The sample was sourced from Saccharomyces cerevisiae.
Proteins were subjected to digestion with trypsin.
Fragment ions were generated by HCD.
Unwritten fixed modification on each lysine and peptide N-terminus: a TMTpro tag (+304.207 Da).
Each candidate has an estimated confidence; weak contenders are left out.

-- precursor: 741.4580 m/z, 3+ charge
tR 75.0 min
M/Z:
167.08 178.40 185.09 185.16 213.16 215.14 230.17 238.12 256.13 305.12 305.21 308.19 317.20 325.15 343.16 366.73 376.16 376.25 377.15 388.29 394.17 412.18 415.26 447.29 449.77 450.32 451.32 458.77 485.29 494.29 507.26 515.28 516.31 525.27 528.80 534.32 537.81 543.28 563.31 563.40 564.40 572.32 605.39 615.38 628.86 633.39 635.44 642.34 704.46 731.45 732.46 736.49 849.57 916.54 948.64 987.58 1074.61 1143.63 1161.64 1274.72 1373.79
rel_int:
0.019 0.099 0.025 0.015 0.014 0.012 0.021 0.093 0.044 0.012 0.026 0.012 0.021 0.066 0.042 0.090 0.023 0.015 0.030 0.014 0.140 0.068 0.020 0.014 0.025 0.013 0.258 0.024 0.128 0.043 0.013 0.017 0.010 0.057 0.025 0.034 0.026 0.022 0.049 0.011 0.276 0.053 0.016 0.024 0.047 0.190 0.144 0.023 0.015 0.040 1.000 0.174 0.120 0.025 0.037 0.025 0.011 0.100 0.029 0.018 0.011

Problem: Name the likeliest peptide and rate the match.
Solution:
1. AASVVPSASSLVITALK (confident)

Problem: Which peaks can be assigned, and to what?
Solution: 167.08 int(PS-H2O); 185.09 int(PS); 185.16 int(LV-CO); 213.16 int(LV); 215.14 int(IT); 238.12 int(PSA-H2O); 256.13 int(PSA); 305.21 cleaved tag; 343.16 int(PSAS); 376.25 b1; 447.29 b2; 451.32 y1; 516.31 b3-H2O; 534.32 b3; 543.28 int(PSASSL); 564.40 y2; 605.39 a4; 615.38 b4-H2O; 633.39 b4; 635.44 y3; 704.46 a5; 732.46 b5; 736.49 y4; 849.57 y5; 916.54 b7; 948.64 y6; 987.58 b8; 1074.61 b9; 1143.63 b10-H2O; 1161.64 b10; 1274.72 b11; 1373.79 b12

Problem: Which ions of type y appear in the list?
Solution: y1, y2, y3, y4, y5 and y6.

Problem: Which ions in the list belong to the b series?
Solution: b1, b2, b3, b4, b5, b7, b8, b9, b10, b11 and b12.